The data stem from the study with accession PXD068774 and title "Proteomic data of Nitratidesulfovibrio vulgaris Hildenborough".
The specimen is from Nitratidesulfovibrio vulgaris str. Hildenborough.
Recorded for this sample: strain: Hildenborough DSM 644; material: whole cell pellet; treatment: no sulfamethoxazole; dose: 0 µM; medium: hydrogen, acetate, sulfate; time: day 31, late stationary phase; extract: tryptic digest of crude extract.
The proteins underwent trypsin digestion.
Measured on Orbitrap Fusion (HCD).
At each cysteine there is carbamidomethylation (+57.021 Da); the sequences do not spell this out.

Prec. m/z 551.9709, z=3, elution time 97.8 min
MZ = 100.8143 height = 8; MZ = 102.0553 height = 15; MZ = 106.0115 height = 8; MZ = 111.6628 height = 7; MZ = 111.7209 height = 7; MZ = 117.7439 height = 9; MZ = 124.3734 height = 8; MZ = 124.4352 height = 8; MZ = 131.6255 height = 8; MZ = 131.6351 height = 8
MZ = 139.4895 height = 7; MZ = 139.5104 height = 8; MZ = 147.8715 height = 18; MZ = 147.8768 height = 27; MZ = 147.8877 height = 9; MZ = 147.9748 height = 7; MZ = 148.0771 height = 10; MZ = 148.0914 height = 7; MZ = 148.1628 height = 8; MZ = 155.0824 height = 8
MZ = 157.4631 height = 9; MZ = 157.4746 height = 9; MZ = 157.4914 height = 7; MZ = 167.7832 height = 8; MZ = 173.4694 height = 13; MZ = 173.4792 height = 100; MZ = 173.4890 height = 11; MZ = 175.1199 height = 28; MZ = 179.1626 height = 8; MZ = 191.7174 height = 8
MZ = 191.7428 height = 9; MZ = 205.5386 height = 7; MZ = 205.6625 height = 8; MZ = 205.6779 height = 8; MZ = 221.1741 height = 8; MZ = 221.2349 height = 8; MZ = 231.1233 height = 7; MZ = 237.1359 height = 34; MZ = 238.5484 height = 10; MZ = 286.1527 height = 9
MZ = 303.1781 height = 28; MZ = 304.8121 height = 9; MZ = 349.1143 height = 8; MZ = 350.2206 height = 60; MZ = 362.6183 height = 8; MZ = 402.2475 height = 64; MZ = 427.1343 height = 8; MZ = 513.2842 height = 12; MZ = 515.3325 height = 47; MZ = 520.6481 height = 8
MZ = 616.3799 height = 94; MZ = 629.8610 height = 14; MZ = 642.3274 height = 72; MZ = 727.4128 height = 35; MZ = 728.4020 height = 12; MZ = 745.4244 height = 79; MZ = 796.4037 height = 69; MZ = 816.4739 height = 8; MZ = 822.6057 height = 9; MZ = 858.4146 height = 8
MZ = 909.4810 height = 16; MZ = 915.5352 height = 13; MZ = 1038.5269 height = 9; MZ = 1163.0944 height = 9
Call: VHIYEPGLETLVQR
How sure: secure, 99%
Runners-up: none
Molecular formula: C75H120N20O22; Calculated mass: 1652.8886 Da; Mass error: +1.4 ppm; Matched intensity: 58%; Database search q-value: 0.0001; Species: Nitratidesulfovibrio vulgaris; Observed mass: 1652.891 Da; Residues the ladder does not order: V1-H2
Annotation: 102.0553 Imm-E; 155.0824 PG internal; 175.1199 y1; 237.1359 b2; 286.1527 y2-NH3; 303.1781 y2; 350.2206 b3; 402.2475 y3; 513.2842 b4; 515.3325 y4; 616.3799 y5; 642.3274 b5; 727.4128 y6-H2O; 728.4020 y6-NH3; 745.4244 y6; 796.4037 b7; 909.4810 b8; 915.5352 y8; 1038.5269 b9